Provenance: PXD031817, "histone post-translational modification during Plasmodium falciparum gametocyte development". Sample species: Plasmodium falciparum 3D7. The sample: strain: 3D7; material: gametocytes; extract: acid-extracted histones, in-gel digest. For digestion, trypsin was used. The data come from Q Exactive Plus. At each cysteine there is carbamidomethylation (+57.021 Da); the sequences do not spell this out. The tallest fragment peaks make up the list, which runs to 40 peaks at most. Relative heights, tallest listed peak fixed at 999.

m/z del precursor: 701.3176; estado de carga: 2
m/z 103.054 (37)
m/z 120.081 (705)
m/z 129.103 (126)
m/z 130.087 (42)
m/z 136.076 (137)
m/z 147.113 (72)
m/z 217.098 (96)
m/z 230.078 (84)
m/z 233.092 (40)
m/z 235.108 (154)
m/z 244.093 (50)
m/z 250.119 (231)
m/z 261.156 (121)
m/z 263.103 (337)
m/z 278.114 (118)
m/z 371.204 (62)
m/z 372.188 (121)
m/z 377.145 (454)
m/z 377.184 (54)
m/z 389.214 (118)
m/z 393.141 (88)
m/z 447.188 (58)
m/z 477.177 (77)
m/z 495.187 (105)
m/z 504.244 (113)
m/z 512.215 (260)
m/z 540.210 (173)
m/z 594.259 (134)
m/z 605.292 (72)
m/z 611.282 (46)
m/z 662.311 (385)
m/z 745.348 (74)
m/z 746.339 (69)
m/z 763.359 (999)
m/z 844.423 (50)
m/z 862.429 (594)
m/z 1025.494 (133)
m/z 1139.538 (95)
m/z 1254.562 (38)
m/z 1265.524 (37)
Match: FDNYVTGTDQNK (prob. 99%)
Modifications: none; Formula: C60H88N16O23; Calculated monoisotopic mass: 1400.6208 Da; Explained intensity: 91%; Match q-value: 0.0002; Protein match: Gametocyte surface protein P230 (PFS230, P68874); Residues: 1564-1575
Peak identities: 147.11 is y1, 261.16 is y2, 389.21 is y3, 504.24 is y4, 605.29 is y5, 662.31 is y6, 763.36 is y7, 862.43 is y8, 1025.49 is y9, 1139.54 is y10, 1254.56 is y11, 263.10 is b2, 377.15 is b3, 540.21 is b4, 129.10 is y1-H2O, 130.09 is y1-NH3, 371.20 is y3-H2O, 372.19 is y3-NH3, 745.35 is y7-H2O, 746.34 is y7-NH3, 844.42 is y8-H2O, 235.11 is a2, 512.22 is a4, 230.08 is DN internal, 244.09 is DQ internal, 250.12 is NY-CO internal, 278.11 is NY internal, 377.18 is NYV internal, 393.14 is DNY internal, 120.08 is immonium F, 136.08 is immonium Y